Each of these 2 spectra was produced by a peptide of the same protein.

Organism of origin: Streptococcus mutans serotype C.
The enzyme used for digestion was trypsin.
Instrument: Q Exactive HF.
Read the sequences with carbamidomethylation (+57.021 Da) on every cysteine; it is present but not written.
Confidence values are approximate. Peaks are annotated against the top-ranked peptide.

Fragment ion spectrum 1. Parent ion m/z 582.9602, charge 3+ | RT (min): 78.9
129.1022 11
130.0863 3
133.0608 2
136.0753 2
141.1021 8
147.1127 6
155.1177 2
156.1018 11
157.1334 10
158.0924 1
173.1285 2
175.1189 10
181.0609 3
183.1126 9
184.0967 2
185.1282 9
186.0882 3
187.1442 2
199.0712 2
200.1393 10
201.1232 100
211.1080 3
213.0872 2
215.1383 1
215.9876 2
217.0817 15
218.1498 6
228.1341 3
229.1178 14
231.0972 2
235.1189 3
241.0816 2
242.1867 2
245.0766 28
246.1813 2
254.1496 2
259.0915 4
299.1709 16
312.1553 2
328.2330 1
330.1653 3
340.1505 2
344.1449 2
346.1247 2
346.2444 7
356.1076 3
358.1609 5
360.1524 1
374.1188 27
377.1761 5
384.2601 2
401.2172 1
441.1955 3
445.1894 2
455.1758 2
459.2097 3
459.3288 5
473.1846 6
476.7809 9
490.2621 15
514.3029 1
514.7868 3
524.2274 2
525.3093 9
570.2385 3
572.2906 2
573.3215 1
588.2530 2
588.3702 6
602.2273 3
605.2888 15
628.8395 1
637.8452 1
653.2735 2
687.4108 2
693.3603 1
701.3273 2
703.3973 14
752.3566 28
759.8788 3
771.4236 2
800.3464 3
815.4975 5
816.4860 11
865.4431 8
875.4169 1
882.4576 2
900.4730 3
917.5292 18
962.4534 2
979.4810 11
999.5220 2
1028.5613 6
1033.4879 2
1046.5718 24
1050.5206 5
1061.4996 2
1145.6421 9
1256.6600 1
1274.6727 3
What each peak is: 147.1127 is y(1), 218.1498 is y(2), 346.2444 is y(3), 459.3288 is y(4), 588.3702 is y(5), 703.3973 is y(6), 816.4860 is y(7), 917.5292 is y(8), 1046.5718 is y(9), 1145.6421 is y(10), 573.3215 is y(10)^2, 1274.6727 is y(11), 637.8452 is y(11)^2, 759.8788 is y(13)^2, 229.1178 is b(2), 344.1449 is b(3), 473.1846 is b(4), 602.2273 is b(5), 129.1022 is y(1)-H2O, 130.0863 is y(1)-NH3, 200.1393 is y(2)-H2O, 328.2330 is y(3)-H2O, 1028.5613 is y(9)-H2O, 514.7868 is y(9)-H2O^2, 628.8395 is y(11)-H2O^2, 693.3603 is y(12)-H2O^2, 211.1080 is b(2)-H2O, 455.1758 is b(4)-H2O, 201.1232 is a(2), 445.1894 is a(4), 187.1442 is TL-CO internal, 213.0872 is ET-H2O internal, 215.1383 is TL internal, 217.0817 is DE-CO internal, 231.0972 is ET internal, 241.0816 is EE-H2O internal, 242.1867 is LK internal, 245.0766 is DE internal, 259.0915 is EE internal, 312.1553 is VET-H2O internal, 330.1653 is VET internal, 340.1505 is IDE-H2O internal, 356.1076 is DEE-H2O internal, 358.1609 is IDE internal, 374.1188 is DEE internal, 459.2097 is EVET internal
Candidate peptides:
  DIDEEVETLDELKAK, confident

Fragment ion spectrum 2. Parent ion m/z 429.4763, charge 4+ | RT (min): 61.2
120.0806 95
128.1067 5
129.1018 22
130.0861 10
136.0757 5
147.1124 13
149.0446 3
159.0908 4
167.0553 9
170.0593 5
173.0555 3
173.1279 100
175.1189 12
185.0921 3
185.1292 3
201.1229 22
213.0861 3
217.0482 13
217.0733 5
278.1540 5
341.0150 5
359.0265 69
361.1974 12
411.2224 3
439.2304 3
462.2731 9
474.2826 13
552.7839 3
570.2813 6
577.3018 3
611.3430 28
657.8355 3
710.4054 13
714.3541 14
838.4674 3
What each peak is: 147.1124 is y(1), 278.1540 is y(2), 462.2731 is y(4), 577.3018 is y(5), 714.3541 is y(6), 657.8355 is y(11)^2, 201.1229 is b(2), 129.1018 is y(1)-H2O, 130.0861 is y(1)-NH3, 173.1279 is a(2)
Candidate peptides:
  SLLSPDM(ox)LKHDIAMK, confident

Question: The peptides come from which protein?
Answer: Trigger factor (tig, Q8CWZ6).

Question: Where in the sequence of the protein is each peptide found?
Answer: DIDEEVETLDELKAK (257-271), SLLSPDMLKHDIAMK (400-414).

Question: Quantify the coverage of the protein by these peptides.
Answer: 30/427 residues (7%).